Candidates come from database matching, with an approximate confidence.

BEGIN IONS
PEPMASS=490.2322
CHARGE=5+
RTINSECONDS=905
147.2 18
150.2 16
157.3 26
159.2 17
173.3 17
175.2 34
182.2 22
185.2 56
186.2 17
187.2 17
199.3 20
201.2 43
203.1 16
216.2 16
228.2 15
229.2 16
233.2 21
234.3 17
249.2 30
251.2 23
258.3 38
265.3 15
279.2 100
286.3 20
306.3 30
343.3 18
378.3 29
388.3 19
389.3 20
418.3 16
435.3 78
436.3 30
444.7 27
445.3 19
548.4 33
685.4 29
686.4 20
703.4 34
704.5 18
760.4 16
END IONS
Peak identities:
m/z 175.2: y1
m/z 435.3: y3
m/z 548.4: y4
m/z 685.4: y5
m/z 343.3: y5(2+)
m/z 251.2: b2
m/z 388.3: b3
m/z 444.7: b7(2+)
m/z 418.3: y3-NH3
m/z 233.2: b2-H2O
m/z 760.4: b6 or b13(2+)
m/z 436.3: y3 M+1
Best match: IHHNEEQQSSDITNEHLPYR (very likely, 90%)
Mods: none
Molecular formula: C103H155N33O37
Theoretical neutral mass: 2446.1262 Da
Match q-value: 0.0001
Measured neutral mass: 2446.125 Da
Residues the ladder does not order: I1-H2, N4-Q7, Q8-E15, P18-Y19

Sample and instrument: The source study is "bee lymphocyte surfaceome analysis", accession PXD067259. Taxon: Apis mellifera. Experimental condition: material: hemocytes; extract: cell-surface tryptic shaving peptides. The proteins were cleaved with trypsin. Setup: Orbitrap Exploris 240, HCD. MS2 resolution: low (0.5 m/z tolerance).